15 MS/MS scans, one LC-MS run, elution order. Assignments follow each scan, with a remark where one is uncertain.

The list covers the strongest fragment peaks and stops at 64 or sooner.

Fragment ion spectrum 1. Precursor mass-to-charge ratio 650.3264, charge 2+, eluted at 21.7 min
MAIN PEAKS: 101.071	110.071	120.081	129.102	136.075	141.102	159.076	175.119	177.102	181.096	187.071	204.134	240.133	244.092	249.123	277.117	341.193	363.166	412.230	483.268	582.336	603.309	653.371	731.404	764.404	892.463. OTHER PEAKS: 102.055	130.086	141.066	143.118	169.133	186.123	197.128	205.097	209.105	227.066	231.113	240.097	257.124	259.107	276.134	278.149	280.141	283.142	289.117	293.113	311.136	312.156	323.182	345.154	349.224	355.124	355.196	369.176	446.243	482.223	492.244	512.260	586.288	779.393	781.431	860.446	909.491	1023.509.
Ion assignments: 341.193 -> y2, 412.230 -> y3, 483.268 -> y4, 582.336 -> y5, 653.371 -> y6, 781.431 -> y7, 909.491 -> y8, 187.071 -> b2, 244.092 -> b3, 129.102 -> y1-H2O, 130.086 -> y1-NH3, 323.182 -> y2-H2O, 764.404 -> y7-NH3, 892.463 -> y8-NH3, 159.076 -> a2, 101.071 -> imm(Q), 102.055 -> imm(E), 110.071 -> imm(H), 120.081 -> imm(F)
Sequence: GEGFQQAVAAH(cam)K
P(correct): 0.70
Competing matches: none found

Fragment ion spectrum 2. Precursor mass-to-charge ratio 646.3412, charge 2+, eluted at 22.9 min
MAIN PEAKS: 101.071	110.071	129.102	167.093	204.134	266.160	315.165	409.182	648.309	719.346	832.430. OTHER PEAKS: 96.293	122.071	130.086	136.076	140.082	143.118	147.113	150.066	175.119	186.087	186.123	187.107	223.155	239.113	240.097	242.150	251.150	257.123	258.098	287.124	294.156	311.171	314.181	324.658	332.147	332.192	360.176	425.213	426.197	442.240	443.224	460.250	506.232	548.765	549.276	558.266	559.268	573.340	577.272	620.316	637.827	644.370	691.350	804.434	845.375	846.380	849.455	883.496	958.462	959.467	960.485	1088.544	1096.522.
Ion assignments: 147.113 -> y1, 204.134 -> y2, 332.192 -> y3, 460.250 -> y4, 573.340 -> y5, 644.370 -> y6, 883.496 -> y9, 294.156 -> b2, 409.182 -> b3, 506.232 -> b4, 577.272 -> b5, 648.309 -> b6, 324.658 -> b6++, 719.346 -> b7, 360.176 -> b7++, 832.430 -> b8, 960.485 -> b9, 1088.544 -> b10, 129.102 -> y1-H2O, 130.086 -> y1-NH3, 186.123 -> y2-H2O, 187.107 -> y2-NH3, 314.181 -> y3-H2O, 315.165 -> y3-NH3, 442.240 -> y4-H2O, 443.224 -> y4-NH3, 167.093 -> a1, 266.160 -> a2, 549.276 -> a5, 620.316 -> a6, 691.350 -> a7, 804.434 -> a8, 637.827 -> p-NH3++, 186.087 -> internal QG, 242.150 -> internal IQ, 257.123 -> internal QQ, 311.171 -> internal PAAA, 101.071 -> imm(Q), 110.071 -> imm(H)
Sequence: (cam)-HVDPAAAIQQGK
P(correct): 0.60
Competing matches: H(cam)VDPAAAIQQGK, 0.10
Positional isomers that this scan does not fully resolve.

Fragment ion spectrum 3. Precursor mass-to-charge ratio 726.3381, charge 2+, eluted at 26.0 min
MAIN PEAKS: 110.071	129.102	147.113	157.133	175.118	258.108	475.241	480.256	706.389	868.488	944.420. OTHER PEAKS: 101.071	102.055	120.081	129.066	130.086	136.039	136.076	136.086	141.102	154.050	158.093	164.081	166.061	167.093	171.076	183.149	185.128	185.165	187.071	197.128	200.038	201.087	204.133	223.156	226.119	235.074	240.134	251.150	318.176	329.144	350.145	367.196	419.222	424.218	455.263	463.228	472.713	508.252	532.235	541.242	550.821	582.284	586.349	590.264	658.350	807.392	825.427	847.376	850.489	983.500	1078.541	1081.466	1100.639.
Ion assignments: 175.118 -> y1, 475.241 -> y3, 590.264 -> y4, 847.376 -> y7, 944.420 -> y8, 472.713 -> y8++, 1081.466 -> y9, 541.242 -> y9++, 129.066 -> b2, 258.108 -> b3, 508.252 -> b5, 158.093 -> y1-NH3, 532.235 -> y9-H2O++, 101.071 -> a2, 480.256 -> a5, 240.134 -> internal PAA, 102.055 -> imm(E), 110.071 -> imm(H)
Sequence: AGEIHPAADN(deam)NWR
P(correct): 0.98
Competing matches: none found
Intensity explained: 44%

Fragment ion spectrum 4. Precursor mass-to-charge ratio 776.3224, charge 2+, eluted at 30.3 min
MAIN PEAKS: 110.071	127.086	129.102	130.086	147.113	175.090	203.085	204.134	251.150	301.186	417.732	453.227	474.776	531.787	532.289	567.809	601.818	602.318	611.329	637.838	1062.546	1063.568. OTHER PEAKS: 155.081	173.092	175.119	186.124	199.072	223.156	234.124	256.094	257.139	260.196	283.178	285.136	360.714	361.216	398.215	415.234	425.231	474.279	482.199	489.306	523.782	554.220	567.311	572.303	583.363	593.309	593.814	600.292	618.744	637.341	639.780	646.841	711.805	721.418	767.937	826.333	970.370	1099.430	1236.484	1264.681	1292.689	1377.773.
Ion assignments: 147.113 -> y1, 204.134 -> y2, 301.186 -> y3, 415.234 -> y4, 1099.430 -> y7, 1236.484 -> y8, 618.744 -> y8++, 203.085 -> b2, 453.227 -> b4, 600.292 -> b5, 129.102 -> y1-H2O, 130.086 -> y1-NH3, 186.124 -> y2-H2O, 283.178 -> y3-H2O, 175.090 -> a2, 425.231 -> a4, 572.303 -> a5, 110.071 -> imm(H)
Sequence: AMLHFC(gsh)ENPGK
P(correct): 0.85
Competing matches: none found
Intensity explained: 41%

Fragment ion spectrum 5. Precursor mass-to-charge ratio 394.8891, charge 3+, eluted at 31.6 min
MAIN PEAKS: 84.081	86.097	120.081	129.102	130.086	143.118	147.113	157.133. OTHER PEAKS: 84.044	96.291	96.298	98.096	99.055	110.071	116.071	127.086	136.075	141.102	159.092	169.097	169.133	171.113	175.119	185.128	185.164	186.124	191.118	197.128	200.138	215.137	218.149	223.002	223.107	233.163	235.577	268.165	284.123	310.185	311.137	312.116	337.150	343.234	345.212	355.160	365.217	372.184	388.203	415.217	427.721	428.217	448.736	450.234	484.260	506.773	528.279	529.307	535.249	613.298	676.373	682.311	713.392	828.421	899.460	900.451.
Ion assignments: 147.113 -> y1, 218.149 -> y2, 365.217 -> y3, 528.279 -> y4, 713.392 -> y5, 828.421 -> y6, 899.460 -> y7, 450.234 -> y7++, 506.773 -> y8++, 171.113 -> b2, 129.102 -> y1-H2O, 130.086 -> y1-NH3, 200.138 -> y2-H2O, 143.118 -> a2, 157.133 -> internal AL-CO, 185.128 -> internal AL, 311.137 -> internal YF, 372.184 -> internal ADK(cam), 535.249 -> internal ADK(cam)Y, 84.081 -> imm(K-NH3), 86.097 -> imm(L/I), 120.081 -> imm(F), 136.075 -> imm(Y)
Sequence: VALADK(cam)YFAK
P(correct): 0.70
Competing matches: none found

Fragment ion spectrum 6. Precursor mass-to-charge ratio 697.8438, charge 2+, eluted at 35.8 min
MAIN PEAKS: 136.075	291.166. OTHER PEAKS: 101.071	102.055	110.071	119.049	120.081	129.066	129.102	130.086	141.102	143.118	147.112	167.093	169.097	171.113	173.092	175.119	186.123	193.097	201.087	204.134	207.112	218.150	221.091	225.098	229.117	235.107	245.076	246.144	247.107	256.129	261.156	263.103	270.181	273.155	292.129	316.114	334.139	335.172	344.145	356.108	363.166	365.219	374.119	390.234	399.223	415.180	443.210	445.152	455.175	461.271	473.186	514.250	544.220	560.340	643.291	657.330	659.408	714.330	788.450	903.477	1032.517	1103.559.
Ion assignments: none made
Sequence: no reliable match

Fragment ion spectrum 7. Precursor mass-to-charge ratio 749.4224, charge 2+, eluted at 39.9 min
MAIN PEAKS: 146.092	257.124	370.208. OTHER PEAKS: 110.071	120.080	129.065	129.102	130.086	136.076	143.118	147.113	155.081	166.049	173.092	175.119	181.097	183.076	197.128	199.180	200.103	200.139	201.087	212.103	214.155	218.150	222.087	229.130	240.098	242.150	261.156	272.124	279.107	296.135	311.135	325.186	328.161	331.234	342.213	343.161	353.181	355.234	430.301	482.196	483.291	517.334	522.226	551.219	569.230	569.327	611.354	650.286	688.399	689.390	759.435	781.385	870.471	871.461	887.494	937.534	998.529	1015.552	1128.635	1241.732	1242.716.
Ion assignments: 147.113 -> y1, 218.150 -> y2, 331.234 -> y3, 430.301 -> y4, 517.334 -> y5, 688.399 -> y7, 759.435 -> y8, 887.494 -> y9, 1015.552 -> y10, 1128.635 -> y11, 129.065 -> b1, 257.124 -> b2, 370.208 -> b3, 483.291 -> b4, 611.354 -> b5, 129.102 -> y1-H2O, 130.086 -> y1-NH3, 200.139 -> y2-H2O, 870.471 -> y9-NH3, 998.529 -> y10-NH3, 240.098 -> b2-NH3, 353.181 -> b3-NH3, 229.130 -> a2, 342.213 -> a3, 200.103 -> internal QA, 214.155 -> internal QI-CO, 242.150 -> internal QI, 328.161 -> internal QQA, 355.234 -> internal QII
Sequence: (cam)-AQIIQQAGNSVLAK
P(correct): 0.85
Competing matches: none found
Intensity explained: 63%

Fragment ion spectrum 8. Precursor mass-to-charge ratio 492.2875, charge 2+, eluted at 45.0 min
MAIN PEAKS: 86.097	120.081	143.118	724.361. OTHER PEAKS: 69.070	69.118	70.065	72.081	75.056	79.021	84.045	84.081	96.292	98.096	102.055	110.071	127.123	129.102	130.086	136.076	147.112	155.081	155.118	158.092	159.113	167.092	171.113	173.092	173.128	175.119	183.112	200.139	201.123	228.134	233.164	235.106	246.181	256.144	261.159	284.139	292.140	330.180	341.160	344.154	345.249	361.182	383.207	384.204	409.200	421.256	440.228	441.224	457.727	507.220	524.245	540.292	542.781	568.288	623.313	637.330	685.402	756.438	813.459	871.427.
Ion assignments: 147.112 -> y1, 246.181 -> y2, 345.249 -> y3, 685.402 -> y6, 756.438 -> y7, 813.459 -> y8, 171.113 -> b1, 228.134 -> b2, 129.102 -> y1-H2O, 130.086 -> y1-NH3, 143.118 -> a1, 200.139 -> a2, 155.081 -> internal GP, 256.144 -> internal PW-CO, 284.139 -> internal PW, 341.160 -> internal GPW, 383.207 -> internal PWV, 440.228 -> internal GPWV, 70.065 -> imm(P), 72.081 -> imm(V), 84.081 -> imm(K-NH3), 86.097 -> imm(L/I)
Sequence: (cam)-IGAGPWVVK
P(correct): 0.70
Competing matches: none found

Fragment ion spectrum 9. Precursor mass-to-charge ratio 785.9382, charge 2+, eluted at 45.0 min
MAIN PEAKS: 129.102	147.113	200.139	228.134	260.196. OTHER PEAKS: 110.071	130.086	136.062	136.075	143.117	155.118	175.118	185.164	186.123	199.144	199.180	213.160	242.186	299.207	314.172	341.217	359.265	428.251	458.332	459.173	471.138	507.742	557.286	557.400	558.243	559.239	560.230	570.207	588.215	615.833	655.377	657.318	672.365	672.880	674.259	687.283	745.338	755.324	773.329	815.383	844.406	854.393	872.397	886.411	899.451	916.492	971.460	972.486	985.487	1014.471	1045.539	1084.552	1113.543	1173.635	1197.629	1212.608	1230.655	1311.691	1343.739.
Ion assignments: 147.113 -> y1, 260.196 -> y2, 359.265 -> y3, 458.332 -> y4, 557.400 -> y5, 916.492 -> y8, 1045.539 -> y9, 1173.635 -> y10, 1230.655 -> y11, 615.833 -> y11++, 1343.739 -> y12, 228.134 -> b2, 341.217 -> b3, 655.377 -> b6, 899.451 -> b8, 1014.471 -> b9, 507.742 -> b9++, 1113.543 -> b10, 1212.608 -> b11, 129.102 -> y1-H2O, 130.086 -> y1-NH3, 242.186 -> y2-H2O, 200.139 -> a2, 185.164 -> internal VI-CO, 186.123 -> internal GK, 199.144 -> internal VV, 213.160 -> internal VI, 299.207 -> internal IGK, 314.172 -> internal DVV, 428.251 -> internal IGKE, 459.173 -> internal EDDV
Sequence: (cam)-GLIGKEEDDVVVIK
P(correct): 0.70
Competing matches: none found

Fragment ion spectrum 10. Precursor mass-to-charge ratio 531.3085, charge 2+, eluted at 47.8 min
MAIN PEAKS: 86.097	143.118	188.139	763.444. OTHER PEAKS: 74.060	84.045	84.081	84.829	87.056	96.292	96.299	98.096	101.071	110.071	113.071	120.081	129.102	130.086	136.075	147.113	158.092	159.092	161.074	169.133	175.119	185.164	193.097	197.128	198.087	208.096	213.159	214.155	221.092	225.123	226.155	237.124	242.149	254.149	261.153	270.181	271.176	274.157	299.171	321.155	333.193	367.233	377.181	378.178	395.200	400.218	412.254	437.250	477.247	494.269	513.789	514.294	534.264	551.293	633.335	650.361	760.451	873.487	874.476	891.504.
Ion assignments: 175.119 -> y1, 395.200 -> y3, 494.269 -> y4, 551.293 -> y5, 650.361 -> y6, 763.444 -> y7, 891.504 -> y8, 299.171 -> b2, 412.254 -> b3, 158.092 -> y1-NH3, 321.155 -> y2-NH3, 378.178 -> y3-NH3, 477.247 -> y4-NH3, 534.264 -> y5-NH3, 633.335 -> y6-NH3, 874.476 -> y8-NH3, 143.118 -> a1, 271.176 -> a2, 185.164 -> internal LV-CO, 193.097 -> internal GY-CO, 213.159 -> internal LV, 214.155 -> internal QL-CO, 221.092 -> internal GY, 242.149 -> internal QL, 270.181 -> internal LVG, 377.181 -> internal GVGY, 84.045 -> imm(Q-NH3), 86.097 -> imm(L/I), 101.071 -> imm(Q), 136.075 -> imm(Y)
Sequence: (cam)-LQLVGVGYR
P(correct): 0.90
Competing matches: none found
Intensity explained: 71%

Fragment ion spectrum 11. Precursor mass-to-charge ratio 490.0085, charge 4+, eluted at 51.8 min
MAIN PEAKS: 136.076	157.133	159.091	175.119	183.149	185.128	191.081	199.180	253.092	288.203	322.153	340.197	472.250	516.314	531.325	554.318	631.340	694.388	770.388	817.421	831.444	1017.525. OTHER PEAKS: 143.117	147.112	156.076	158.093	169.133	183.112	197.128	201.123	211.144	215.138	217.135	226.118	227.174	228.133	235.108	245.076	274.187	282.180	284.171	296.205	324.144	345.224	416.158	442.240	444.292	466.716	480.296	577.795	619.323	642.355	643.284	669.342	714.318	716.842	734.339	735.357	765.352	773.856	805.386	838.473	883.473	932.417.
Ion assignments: 175.119 -> y1, 345.224 -> y3, 444.292 -> y4, 531.325 -> y5, 694.388 -> y6, 831.444 -> y7, 1017.525 -> y8, 577.795 -> y9++, 716.842 -> y11++, 773.856 -> y12++, 227.174 -> b2, 158.093 -> y1-NH3, 765.352 -> y12-NH3++, 199.180 -> a2, 416.158 -> internal YDH, 136.076 -> imm(Y), 159.091 -> imm(W)
Sequence: ILALNYDHWHYSVVAR
P(correct): 0.99
Competing matches: none found
Intensity explained: 33%

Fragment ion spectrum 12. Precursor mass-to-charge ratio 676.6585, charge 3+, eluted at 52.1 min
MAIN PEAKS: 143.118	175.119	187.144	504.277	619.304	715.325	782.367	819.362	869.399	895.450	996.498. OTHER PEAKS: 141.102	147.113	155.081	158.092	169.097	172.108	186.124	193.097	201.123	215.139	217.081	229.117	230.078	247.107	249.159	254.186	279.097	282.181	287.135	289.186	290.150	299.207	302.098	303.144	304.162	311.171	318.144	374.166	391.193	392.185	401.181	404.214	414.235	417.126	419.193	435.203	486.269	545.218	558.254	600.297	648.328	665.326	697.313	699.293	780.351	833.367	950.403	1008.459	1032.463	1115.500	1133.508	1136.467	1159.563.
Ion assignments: 175.119 -> y1, 304.162 -> y2, 391.193 -> y3, 504.277 -> y4, 619.304 -> y5, 782.367 -> y6, 895.450 -> y7, 996.498 -> y8, 1159.563 -> y9, 299.207 -> b2, 414.235 -> b3, 600.297 -> b5, 715.325 -> b6, 869.399 -> b8, 435.203 -> b8++, 1032.463 -> b9, 1133.508 -> b10, 158.092 -> y1-NH3, 287.135 -> y2-NH3, 374.166 -> y3-NH3, 486.269 -> y4-H2O, 282.181 -> b2-NH3, 141.102 -> b2-H2O++, 697.313 -> b6-H2O, 1115.500 -> b10-H2O, 558.254 -> b10-H2O++, 143.118 -> a1, 155.081 -> internal PG, 187.144 -> internal TL-CO, 201.123 -> internal LS, 215.139 -> internal TL, 217.081 -> internal SE, 229.117 -> internal DL, 279.097 -> internal YD, 302.098 -> internal DGE, 318.144 -> internal PGY, 417.126 -> internal DGED, 419.193 -> internal PGYT
Sequence: (cam)-LKDGEDPGYTLYDLSER
P(correct): 0.60
Competing matches: LK(cam)DGEDPGYTLYDLSER, 0.10
Positional isomers that this scan does not fully resolve.

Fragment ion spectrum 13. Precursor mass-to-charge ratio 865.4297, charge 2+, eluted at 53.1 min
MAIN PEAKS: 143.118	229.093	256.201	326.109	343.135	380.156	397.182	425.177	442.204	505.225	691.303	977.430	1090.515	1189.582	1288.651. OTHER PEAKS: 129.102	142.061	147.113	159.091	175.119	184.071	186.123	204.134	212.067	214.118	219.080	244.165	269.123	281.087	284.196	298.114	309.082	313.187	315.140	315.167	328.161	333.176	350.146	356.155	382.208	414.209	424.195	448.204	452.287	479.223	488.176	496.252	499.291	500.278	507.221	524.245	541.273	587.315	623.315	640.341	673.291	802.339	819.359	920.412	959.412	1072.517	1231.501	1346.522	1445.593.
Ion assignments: none made
Sequence: unknown

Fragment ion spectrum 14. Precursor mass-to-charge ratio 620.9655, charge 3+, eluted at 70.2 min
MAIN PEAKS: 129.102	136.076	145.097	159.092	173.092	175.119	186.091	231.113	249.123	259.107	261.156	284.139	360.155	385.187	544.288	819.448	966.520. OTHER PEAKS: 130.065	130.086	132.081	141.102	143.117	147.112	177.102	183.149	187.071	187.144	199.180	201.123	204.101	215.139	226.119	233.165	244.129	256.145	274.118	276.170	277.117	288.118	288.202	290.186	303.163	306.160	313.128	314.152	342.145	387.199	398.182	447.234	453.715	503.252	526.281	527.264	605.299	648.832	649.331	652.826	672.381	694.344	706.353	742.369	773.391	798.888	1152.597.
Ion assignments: 147.112 -> y1, 261.156 -> y2, 447.234 -> y3, 544.288 -> y4, 672.381 -> y5, 819.448 -> y6, 966.520 -> y7, 1152.597 -> y8, 648.832 -> y10++, 277.117 -> b2, 129.102 -> y1-H2O, 130.086 -> y1-NH3, 244.129 -> y2-NH3, 527.264 -> y4-NH3, 259.107 -> b2-H2O, 360.155 -> b3-H2O, 249.123 -> a2, 145.097 -> internal TA-CO, 173.092 -> internal TA, 187.071 -> internal AD, 256.145 -> internal PW-CO, 274.118 -> internal SW, 276.170 -> internal FK, 284.139 -> internal PW, 288.118 -> internal TAD, 398.182 -> internal PWN, 159.092 -> imm(W), 649.331 -> y10++ M+1
Sequence: EFTADGSWFFKPWNK as its M+1 isotope
P(correct): 0.99
Competing matches: none found
Intensity explained: 60%

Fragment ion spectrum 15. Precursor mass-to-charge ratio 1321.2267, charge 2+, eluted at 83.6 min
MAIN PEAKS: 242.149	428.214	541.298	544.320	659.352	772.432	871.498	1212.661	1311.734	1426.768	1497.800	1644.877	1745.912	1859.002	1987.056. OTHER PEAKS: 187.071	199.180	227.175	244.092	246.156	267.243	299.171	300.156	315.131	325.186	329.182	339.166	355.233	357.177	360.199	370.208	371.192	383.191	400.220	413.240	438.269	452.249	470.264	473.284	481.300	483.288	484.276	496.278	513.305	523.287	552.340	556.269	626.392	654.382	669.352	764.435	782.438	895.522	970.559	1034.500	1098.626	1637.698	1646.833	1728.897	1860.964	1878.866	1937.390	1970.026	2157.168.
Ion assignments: 246.156 -> y2, 360.199 -> y3, 473.284 -> y4, 544.320 -> y5, 659.352 -> y6, 772.432 -> y7, 871.498 -> y8, 970.559 -> y9, 1098.626 -> y10, 1212.661 -> y11, 1311.734 -> y12, 1426.768 -> y13, 1497.800 -> y14, 1644.877 -> y15, 1745.912 -> y16, 1859.002 -> y17, 1987.056 -> y18, 2157.168 -> y20, 227.175 -> b2, 413.240 -> b4, 484.276 -> b5, 541.298 -> b6, 654.382 -> b7, 782.438 -> b8, 895.522 -> b9, 1728.897 -> y16-NH3, 1970.026 -> y18-NH3, 523.287 -> b6-H2O, 764.435 -> b8-H2O, 199.180 -> a2, 513.305 -> a6, 187.071 -> internal AD, 242.149 -> internal IQ, 244.092 -> internal DAG, 299.171 -> internal GIQ, 300.156 -> internal LAD, 315.131 -> internal ADAG, 355.233 -> internal IQL, 357.177 -> internal DAGI, 370.208 -> internal AGIQ, 371.192 -> internal LADA
Sequence: LLADAGIQLTFADVNQVVLDALNAR as its M+1 isotope
P(correct): 0.99
Competing matches: none found
Intensity explained: 82%

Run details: Taxonomy: Escherichia coli. Digestion was done with trypsin. Data were collected with HCD fragmentation on Q Exactive.